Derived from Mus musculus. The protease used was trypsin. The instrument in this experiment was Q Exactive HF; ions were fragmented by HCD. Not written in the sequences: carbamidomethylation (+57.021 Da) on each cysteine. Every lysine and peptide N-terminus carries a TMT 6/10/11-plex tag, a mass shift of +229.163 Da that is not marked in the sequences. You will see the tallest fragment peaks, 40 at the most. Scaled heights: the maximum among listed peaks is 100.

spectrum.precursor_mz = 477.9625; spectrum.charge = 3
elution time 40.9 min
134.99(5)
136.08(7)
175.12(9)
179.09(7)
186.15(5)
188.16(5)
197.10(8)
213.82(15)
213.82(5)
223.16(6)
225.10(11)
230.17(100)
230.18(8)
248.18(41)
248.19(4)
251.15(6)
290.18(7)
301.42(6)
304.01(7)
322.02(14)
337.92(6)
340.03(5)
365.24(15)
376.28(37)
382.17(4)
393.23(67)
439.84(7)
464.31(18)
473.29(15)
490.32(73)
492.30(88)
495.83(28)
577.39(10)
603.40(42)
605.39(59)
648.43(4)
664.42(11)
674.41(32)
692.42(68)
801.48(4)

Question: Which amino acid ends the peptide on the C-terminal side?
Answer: Residue: lysine (K).

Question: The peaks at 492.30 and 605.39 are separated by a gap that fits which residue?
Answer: Difference 113.09, in line with leucine or isoleucine (L/I) (residue mass 113.08).

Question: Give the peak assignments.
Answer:
y1 376.28
y2 490.32
y3 603.40
b1 393.23
b2 492.30
b3 605.39
b4 692.42
y2-17 473.29
b4-18 674.41
a1 365.24
a2 464.31
a3 577.39
a4 664.42
SH-28 internal 197.10
HL-28 internal 223.16
SH internal 225.10
HL internal 251.15
imm(Y) 136.08
whole tag 230.17

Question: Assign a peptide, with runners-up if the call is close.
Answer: {"YVISHLNK": 0.99}

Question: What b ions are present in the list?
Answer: b1, b2, b3 and b4.

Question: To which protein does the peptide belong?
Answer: Rho GTPase-activating protein 35 (Arhgap35, Q91YM2), residues 1374 to 1381.